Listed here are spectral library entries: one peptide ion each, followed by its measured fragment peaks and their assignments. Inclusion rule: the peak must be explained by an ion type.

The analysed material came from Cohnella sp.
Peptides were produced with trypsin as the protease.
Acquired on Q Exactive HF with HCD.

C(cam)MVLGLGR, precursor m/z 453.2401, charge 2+
614.399 100 <y6>
515.331 88 <y5>
402.247 58 <y4>
292.079 54 <b2>
264.084 53 <a2>
391.147 31 <b3>
133.043 18 <a1>
175.120 14 <y1>
745.440 13 <y7>
363.153 8 <a3>
444.233 8 <precursor-18^2+>
345.226 6 <y3>
232.141 6 <y2>
215.114 4 <y2-17>
385.220 4 <y4-17>
274.068 4 <b2-18>
Reliability: 99%